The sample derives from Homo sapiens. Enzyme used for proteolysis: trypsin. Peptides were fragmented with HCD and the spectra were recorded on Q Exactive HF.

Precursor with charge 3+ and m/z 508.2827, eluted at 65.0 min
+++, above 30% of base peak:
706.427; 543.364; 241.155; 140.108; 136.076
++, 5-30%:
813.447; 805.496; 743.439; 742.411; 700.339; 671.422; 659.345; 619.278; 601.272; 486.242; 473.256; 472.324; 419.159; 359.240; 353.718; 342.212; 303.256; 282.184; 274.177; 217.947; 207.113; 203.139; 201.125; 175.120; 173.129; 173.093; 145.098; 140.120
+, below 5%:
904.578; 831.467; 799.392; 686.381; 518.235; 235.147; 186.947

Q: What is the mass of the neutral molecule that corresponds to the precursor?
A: 1521.826 Da; that is (m/z − 1.00728) times 3.

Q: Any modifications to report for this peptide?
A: Yes, the following: propionylation on K12.

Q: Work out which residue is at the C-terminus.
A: Arginine [R].

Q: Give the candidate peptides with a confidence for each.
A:
1) TVTAMDVVYALK(+56.03)R (90%)

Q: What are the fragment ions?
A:
136.076,Imm-Y
145.098,internal TA-CO
173.093,internal TA
173.129,a2
175.120,y1
201.125,b2
274.177,a3
342.212,y2-NH3
353.718,y5++
359.240,y2
419.159,internal TAMD
472.324,y3
486.242,b5-H2O
543.364,y4
601.272,b6-H2O
619.278,b6
700.339,b7-H2O
706.427,y5
805.496,y6

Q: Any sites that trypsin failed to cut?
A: Missed cleavages: none.

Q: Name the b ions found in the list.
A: b2 and b6.

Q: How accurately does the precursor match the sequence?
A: The m/z should be 508.2814 in theory, so the error is +2.5 ppm.

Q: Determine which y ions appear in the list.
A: y1, y2, y3, y4, y5 and y6.